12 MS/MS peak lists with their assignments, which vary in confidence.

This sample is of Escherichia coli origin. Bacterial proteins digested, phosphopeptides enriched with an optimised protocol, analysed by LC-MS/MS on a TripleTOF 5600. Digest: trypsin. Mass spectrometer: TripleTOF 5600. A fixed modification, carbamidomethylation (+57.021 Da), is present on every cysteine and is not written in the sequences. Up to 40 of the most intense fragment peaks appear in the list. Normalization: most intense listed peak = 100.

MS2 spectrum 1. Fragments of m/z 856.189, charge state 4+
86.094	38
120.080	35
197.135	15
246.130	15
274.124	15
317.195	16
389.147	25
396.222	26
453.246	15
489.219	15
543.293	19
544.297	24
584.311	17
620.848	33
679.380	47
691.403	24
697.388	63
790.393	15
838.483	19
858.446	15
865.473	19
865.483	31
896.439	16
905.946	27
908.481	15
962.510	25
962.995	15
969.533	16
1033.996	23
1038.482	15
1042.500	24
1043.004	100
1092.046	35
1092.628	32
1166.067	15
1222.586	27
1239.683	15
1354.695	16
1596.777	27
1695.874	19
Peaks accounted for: 691.403 y6 | 838.483 y7 +F | 1354.695 y11 | 1596.777 y14 +ANG | 1695.874 y15 +V | 905.946 y16++ +D | 1042.500 y18++ +CI | 1092.046 y19++ +V | 1222.586 y21++ +NF | 697.388 b6 | 865.473 b8 +PA | 1239.683 b11 +LNF | 790.393 y14-NH3++ | 1033.996 y18-NH3++ | 679.380 b6-H2O | 246.130 CI-CO internal | 274.124 CI internal | 389.147 CID internal | 396.222 LNPA internal | 543.293 PALNF internal | 86.094 L/I immonium | 120.080 F immonium
Best candidate: QILDLNPALNFVCIDVANGYSEHFVQFVAK (confidence 0.90)
Share of listed intensity explained: 57%

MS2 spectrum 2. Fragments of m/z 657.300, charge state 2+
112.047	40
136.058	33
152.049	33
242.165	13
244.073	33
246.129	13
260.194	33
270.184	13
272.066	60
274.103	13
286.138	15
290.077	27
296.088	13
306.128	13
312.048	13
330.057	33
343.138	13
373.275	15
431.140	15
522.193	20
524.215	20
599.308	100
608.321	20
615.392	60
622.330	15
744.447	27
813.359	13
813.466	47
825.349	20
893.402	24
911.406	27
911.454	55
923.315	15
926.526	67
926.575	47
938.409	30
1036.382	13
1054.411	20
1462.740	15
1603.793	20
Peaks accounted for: 260.194 y2 +LK | 373.275 y3 +I | 615.392 y5 +NQ | 911.406 y7 +S(+79.97)E | 290.077 b2 +EC | 1054.411 b8 | 893.402 y7-H2O | 926.526 y8-H3PO4 | 272.066 b2-H2O | 1036.382 b8-H2O
Best candidate: ECIS(+79.97)ENQILK (confidence 0.99)
Share of listed intensity explained: 31%

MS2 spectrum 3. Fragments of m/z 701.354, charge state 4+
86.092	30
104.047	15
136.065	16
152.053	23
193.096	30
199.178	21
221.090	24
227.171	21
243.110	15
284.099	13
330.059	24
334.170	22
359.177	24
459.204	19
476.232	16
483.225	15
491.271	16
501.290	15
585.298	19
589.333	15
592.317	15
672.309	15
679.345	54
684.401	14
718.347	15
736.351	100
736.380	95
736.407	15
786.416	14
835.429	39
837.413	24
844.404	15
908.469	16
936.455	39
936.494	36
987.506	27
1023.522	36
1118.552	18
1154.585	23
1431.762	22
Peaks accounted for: 679.345 y6 | 736.351 y7 +G | 835.429 y8 +V | 1023.522 y10 +ST | 221.090 b2 +GY | 334.170 b3 +L | 936.455 b9 | 718.347 y7-H2O | 193.096 a2
Best candidate: GYLMSGDLVIVTQGDVMSTVGSTNTTR (confidence 0.90)
Share of listed intensity explained: 35%

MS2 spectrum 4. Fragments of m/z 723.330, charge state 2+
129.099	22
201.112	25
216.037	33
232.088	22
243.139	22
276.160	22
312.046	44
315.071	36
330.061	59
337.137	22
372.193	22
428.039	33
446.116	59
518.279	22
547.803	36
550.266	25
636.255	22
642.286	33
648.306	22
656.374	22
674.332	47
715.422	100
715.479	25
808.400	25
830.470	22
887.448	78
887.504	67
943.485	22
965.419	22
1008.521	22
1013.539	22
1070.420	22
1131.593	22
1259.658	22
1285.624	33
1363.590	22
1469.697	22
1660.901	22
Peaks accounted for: 715.422 y7 | 887.448 y9 +GD | 1131.593 y11 +MI | 315.071 b2 +Y(+79.97)A | 446.116 b3 +M | 674.332 precursor-H3PO4++
Best candidate: Y(+79.97)AMIGDPTGALTR (confidence 0.90)
Share of listed intensity explained: 28%

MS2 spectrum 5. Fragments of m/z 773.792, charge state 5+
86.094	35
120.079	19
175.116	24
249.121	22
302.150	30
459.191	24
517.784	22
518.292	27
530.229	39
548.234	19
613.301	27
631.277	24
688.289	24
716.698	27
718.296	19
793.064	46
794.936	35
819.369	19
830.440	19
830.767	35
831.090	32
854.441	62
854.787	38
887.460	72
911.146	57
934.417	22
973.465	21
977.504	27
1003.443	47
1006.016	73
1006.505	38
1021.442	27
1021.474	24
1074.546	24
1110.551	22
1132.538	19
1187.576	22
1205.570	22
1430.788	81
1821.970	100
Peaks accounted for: 175.116 y1 +R | 517.784 y8++ | 1430.788 y12 | 794.936 y14++ +SA | 830.440 y15++ +A | 977.504 y17++ +MY | 1006.016 y18++ +G | 1074.546 y19++ +H | 716.698 y19+++ | 793.064 y22+++ +GTA | 830.767 y23+++ +I | 854.441 y24+++ +A | 887.460 y25+++ +V | 911.146 y26+++ +A | 548.234 b5 | 934.417 b9 | 1021.442 b10 +S | 1205.570 b12 +LA | 459.191 b4-H2O | 530.229 b5-H2O | 631.277 b6-H2O | 688.289 b7-H2O | 1003.443 b10-H2O | 1187.576 b12-H2O | 249.121 a2 | 86.094 L/I immonium | 120.079 F immonium
Best candidate: EFAEATGIDSLAVAIGTAHGMYASAPALDFSRLENIR (confidence 0.90)
Share of listed intensity explained: 70%

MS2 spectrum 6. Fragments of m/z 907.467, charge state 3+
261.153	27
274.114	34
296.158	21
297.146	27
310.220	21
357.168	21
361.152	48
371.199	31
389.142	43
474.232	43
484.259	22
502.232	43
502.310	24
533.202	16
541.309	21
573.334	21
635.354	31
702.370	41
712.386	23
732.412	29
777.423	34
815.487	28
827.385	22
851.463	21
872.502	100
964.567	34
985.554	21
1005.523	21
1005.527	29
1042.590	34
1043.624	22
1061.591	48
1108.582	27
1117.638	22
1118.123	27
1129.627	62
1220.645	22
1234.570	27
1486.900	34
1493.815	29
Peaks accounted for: 261.153 y2 +NK | 573.334 y5 +ALQ | 702.370 y6 +E | 985.554 y9 +IGI | 1042.590 y10 +G | 1129.627 y11 +S | 1117.638 y21++ | 274.114 b3-H3PO4 | 389.142 b4-H3PO4 | 502.232 b5-H3PO4 | 1005.523 b10-H3PO4
Best candidate: S(+79.97)FGDIPLVHGMPFISGIGIEALQNK (confidence 0.90)
Share of listed intensity explained: 29%

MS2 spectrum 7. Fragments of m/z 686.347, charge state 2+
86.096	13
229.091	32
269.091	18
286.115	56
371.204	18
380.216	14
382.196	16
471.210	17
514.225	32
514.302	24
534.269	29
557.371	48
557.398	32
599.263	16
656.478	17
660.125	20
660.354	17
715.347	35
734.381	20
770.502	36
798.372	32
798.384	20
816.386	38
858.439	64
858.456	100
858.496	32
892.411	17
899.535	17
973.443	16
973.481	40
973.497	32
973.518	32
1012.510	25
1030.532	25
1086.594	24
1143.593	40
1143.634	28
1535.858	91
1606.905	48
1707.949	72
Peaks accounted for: 534.269 y4 | 858.456 y7 +PQV | 973.481 y8 +D | 1143.593 y10 +GI | 229.091 b2 +NN | 286.115 b3 +G | 514.225 b5 +ID | 269.091 b3-NH3 | 86.096 L/I immonium
Best candidate: NNGIDPQVMVER (confidence 0.90)
Share of listed intensity explained: 28%

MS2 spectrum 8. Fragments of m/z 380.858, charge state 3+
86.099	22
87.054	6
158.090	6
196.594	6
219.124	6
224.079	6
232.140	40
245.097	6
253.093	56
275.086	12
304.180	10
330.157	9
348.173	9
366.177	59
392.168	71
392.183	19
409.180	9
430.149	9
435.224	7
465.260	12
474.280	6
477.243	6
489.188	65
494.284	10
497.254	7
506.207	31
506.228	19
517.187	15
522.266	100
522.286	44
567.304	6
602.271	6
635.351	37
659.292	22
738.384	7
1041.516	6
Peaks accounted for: 232.140 y2 +GR | 392.168 y3 +C | 506.207 y4 +N | 253.093 b2 +DH | 366.177 b3 +I | 522.266 b5 +VG | 635.351 b6 +L | 158.090 y1-NH3 | 489.188 y4-NH3 | 245.097 y4-NH3++ | 602.271 y5-NH3 | 659.292 y6-NH3 | 86.099 L/I immonium | 87.054 N immonium
Best candidate: DHIVGLNCGR (confidence 0.99)
Share of listed intensity explained: 68%

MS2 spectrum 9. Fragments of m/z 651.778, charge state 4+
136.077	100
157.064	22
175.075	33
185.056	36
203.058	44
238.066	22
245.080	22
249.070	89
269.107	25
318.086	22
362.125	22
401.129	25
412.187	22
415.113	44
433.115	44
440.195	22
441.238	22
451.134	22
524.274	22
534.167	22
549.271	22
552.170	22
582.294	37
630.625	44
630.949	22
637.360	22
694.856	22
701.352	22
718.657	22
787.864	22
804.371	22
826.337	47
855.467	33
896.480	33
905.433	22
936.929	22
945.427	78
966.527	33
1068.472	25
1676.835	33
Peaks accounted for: 249.070 y2 +DD | 451.134 y4 +DS | 552.170 y5 +T | 441.238 b3 +RFH | 440.195 b7++ | 694.856 b12++ | 787.864 b14++ +EG | 549.271 b15+++ +A | 945.427 b17++ +ED | 630.625 b17+++ | 718.657 b19+++ +YT | 433.115 y4-H2O | 534.167 y5-H2O | 826.337 y15-NH3++ | 524.274 b4-H3PO4 | 637.360 b5-H3PO4 | 804.371 b6-H2O | 966.527 b9-H3PO4 | 1676.835 b16-H3PO4 | 936.929 b17-NH3++ | 1068.472 b19-H2O++ | 136.077 Y immonium
Best candidate: RFHT(+79.97)LSGGKPQVEGAEDYTDSDD (confidence 0.70); or RFHTLS(+79.97)GGKPQVEGAEDYTDSDD (confidence 0.25)

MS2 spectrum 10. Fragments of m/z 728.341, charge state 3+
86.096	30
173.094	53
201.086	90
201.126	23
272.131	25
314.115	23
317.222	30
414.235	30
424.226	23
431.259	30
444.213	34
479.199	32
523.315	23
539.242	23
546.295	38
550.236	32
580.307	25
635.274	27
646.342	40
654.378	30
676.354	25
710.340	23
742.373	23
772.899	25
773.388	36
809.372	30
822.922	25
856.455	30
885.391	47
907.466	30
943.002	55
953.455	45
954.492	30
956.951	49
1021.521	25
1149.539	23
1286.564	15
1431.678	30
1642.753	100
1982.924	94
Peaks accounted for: 317.222 y3 +GIK | 431.259 y4 +N | 546.295 y5 +D | 953.455 y8 +PFY | 1642.753 y14 | 1982.924 y18 | 201.086 b2 +AE | 654.378 b7 | 414.235 y4-NH3 | 1431.678 y13-H3PO4 | 907.466 y17-H3PO4++ | 943.002 y18-H3PO4++ | 424.226 b5-H2O | 173.094 a2 | 86.096 L/I immonium
Best candidate: AEAGIVISAS(+79.97)HNPFYDNGIK (confidence 0.60); or AEAGIVIS(+79.97)ASHNPFYDNGIK (confidence 0.30)

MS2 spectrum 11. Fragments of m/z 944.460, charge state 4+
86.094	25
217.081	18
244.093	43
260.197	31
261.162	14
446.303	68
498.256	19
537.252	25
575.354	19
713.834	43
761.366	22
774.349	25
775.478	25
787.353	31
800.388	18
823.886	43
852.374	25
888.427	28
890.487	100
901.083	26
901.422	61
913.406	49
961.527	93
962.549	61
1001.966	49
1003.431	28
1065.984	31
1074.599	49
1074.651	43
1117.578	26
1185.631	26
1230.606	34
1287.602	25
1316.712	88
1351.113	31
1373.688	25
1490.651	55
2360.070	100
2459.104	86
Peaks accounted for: 260.197 y2 +LK | 446.303 y4 +SV | 575.354 y5 +E | 890.487 y8 +DSL | 961.527 y9 +A | 1074.599 y10 +L | 1316.712 y12 +NQ | 1490.651 b12 | 774.349 b13++ +G | 823.886 b14++ +V | 1001.966 b17++ +QDI | 1065.984 b18++ +Q | 2360.070 b20 +ND | 787.353 b20+++ | 2459.104 b21 +V | 1351.113 b23++ +NQ | 901.083 b23+++ | 1185.631 y11-NH3 | 217.081 ES internal | 244.093 QD internal | 86.094 L/I immonium | 901.422 b23+++ iso1
Best candidate: M(+15.99)FNRPNRNDVDDGVQDIQNDVNQLADSLESVLK (confidence 0.90)
Share of listed intensity explained: 68%

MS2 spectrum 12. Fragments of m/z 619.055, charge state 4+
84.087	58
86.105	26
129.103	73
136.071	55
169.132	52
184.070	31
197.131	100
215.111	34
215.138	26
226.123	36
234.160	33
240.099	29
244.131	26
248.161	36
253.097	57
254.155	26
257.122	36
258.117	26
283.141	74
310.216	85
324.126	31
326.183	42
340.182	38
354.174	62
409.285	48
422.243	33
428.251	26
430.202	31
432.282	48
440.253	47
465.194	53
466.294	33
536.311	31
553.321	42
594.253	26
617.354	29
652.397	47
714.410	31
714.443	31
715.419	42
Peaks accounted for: 248.161 y2 +TK | 432.282 y4 +AL | 617.354 y6 +AN | 714.410 y7 +P | 244.131 b2 +DK | 440.253 b4 +PV | 652.397 b6 +IV | 129.103 y1-H2O | 226.123 b2-H2O | 422.243 b4-H2O | 536.311 b5-NH3 | 257.122 ANA internal | 283.141 PAN internal | 409.285 PVIV internal
Best candidate: DKPVIVVDGSGM(+15.99)QCQEPANALTK (confidence 0.90)
Share of listed intensity explained: 35%